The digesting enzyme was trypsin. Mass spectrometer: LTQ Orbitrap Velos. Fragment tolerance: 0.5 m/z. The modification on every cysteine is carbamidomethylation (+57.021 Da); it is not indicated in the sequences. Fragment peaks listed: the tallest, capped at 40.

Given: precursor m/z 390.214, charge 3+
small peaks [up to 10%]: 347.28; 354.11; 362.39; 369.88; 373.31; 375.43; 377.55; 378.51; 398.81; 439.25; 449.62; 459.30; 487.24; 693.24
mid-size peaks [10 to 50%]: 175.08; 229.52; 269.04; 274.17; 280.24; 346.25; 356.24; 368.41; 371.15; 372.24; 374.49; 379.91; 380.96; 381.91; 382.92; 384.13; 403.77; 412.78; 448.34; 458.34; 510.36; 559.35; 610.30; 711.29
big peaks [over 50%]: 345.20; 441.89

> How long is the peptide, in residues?
10 residues long.

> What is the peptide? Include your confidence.
* MHPMLTIAVR (0.99)

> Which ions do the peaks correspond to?
175.08 y1, 269.04 b2, 274.17 y2, 280.24 y5 2+, 345.20 y3, 356.24 b6 2+, 384.13 precursor-H2O 3+, 403.77 b7-H2O 2+, 412.78 b7 2+, 439.25 b8-H2O 2+, 441.89 y8-H2O 2+, 448.34 b8 2+, 458.34 y4, 459.30 y4 M+1, 559.35 y5, 610.30 b5, 711.29 b6

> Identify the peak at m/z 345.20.
For m/z 345.20, the assignment is y3: the last 3 residues (AVR), charge 1+.

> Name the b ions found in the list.
b2, b5, b6, b7 and b8.

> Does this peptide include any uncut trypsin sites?
No missed cleavages.

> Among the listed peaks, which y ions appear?
y1, y2, y3, y4 and y5.